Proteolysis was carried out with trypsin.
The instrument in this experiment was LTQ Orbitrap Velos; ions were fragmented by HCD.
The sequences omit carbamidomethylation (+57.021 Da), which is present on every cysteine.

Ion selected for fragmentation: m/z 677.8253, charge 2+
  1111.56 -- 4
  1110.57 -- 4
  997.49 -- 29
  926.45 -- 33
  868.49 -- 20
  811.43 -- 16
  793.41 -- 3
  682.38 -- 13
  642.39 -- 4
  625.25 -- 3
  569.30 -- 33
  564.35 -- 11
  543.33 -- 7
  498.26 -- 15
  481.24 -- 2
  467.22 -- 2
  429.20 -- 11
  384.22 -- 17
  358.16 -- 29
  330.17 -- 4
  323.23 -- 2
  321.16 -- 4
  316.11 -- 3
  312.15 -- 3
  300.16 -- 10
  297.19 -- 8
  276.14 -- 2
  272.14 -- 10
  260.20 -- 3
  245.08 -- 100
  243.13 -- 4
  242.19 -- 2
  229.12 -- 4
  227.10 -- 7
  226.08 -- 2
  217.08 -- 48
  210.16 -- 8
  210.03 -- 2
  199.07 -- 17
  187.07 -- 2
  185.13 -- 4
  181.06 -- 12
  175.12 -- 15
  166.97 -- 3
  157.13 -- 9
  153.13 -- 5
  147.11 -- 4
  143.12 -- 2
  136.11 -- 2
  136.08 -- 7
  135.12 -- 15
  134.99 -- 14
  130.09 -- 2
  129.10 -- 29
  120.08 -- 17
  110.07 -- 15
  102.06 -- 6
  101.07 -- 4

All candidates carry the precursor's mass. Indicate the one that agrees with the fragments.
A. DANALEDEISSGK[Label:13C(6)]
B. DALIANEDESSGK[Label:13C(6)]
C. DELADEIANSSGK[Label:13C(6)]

C, sequence DELADEIANSSGK[Label:13C(6)]. The number of matched b and y ions is 5 for A, 6 for B and 14 for C.

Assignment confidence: 99%
Fragment matches: b(2) = 245.08 | a(2) = 217.08 | y(9) = 926.45 | y(6) = 569.30 | b(3) = 358.16 | y(10) = 997.49 | y(4) = 384.22 | y(8) = 811.43 | y(1)-H2O = 135.12 | y(5) = 498.26 | y(7) = 682.38 | b(4) = 429.20 | int. LAD = 300.16 | int. LA-CO = 157.13 | y(2) = 210.16 | y(3) = 297.19 | imm(E) = 102.06 | y(1) = 153.13 | int. EL = 243.13 | int. LA = 185.13 | y(11) = 1110.57 | a(3) = 330.17 | int. ADE = 316.11 | y(8)-H2O = 793.41 | y(1)-NH3 = 136.11 | int. AD = 187.07